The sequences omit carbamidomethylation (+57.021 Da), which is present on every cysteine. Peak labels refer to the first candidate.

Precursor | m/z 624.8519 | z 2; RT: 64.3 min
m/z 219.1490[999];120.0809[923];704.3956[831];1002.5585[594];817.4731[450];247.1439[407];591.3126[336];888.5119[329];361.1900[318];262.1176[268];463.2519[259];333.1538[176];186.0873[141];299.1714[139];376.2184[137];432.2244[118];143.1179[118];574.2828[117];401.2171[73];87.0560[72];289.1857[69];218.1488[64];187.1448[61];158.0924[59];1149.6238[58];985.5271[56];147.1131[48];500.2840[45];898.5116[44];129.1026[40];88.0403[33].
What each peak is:
147.1131 y1+
218.1488 y2+
289.1857 y3+
376.2184 y4+
463.2519 y5+
591.3126 y6+
704.3956 y7+
817.4731 y8+
888.5119 y9+
1002.5585 y10+
1149.6238 y11+
247.1439 b2+
361.1900 b3+
432.2244 b4+
129.1026 y1-H2O+
574.2828 y6-NH3+
985.5271 y10-NH3+
219.1490 a2+
158.0924 internal-NA-CO
186.0873 internal-NA
262.1176 internal-FN
299.1714 internal-NAL
333.1538 internal-FNA
87.0560 imm. N
120.0809 imm. F
Best candidate: VFNALLQSSAAK
Confidence in the match: very strong, 99%
Modified residues: none
Elemental formula: C56H93N15O17
Backbone bonds with an ion: 11 of 11
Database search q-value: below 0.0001
Precursor neutral mass: 1247.689 Da
Order not shown by the fragments: none

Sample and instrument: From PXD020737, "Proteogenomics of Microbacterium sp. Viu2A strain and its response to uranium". Organism: Microbacterium sp. Sample details: strain: Viu2A. The protein sample was treated with trypsin for digestion. Tandem mass spectra were obtained on Q Exactive HF.